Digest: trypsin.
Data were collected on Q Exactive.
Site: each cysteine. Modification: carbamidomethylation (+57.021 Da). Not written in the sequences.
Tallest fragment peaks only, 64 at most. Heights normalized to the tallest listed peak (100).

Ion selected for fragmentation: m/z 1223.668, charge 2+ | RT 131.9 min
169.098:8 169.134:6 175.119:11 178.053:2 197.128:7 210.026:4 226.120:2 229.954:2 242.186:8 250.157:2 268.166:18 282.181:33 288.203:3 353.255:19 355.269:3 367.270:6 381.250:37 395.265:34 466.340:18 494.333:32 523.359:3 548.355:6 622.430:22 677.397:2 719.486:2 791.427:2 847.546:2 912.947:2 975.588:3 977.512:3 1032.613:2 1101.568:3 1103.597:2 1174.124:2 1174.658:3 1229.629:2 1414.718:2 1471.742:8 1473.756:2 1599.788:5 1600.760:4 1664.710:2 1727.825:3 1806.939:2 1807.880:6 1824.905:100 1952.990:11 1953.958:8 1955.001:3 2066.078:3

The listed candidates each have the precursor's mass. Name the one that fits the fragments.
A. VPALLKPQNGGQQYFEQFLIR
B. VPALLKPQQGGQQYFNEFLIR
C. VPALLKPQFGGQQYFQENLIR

B; VPALLKPQQGGQQYFNEFLIR. b and y ions that find a matching peak: 17 for A, 25 for B and 16 for C.

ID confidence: 99%
Peak annotations: y1 175.12, y2 288.20, y4 548.36, y5 677.40, y6 791.43, y8 1101.57, y9 1229.63, y11 1414.72, y12 1471.74, y13 1599.79, y14 1727.83, y15 1824.91, y15^2 912.95, y16 1952.99, y17 2066.08, y20^2 1174.12, b2 197.13, b3 268.17, b4 381.25, b5 494.33, b6 622.43, b7 719.49, b8 847.55, b9 975.59, b10 1032.61, y15-17 1807.88, b3-18 250.16, a2 169.13, a4 353.26, a5 466.34, PA internal 169.10, PQ internal 226.12, LK internal 242.19, PAL internal 282.18, LLK internal 355.27, PALL internal 395.27, PALLK internal 523.36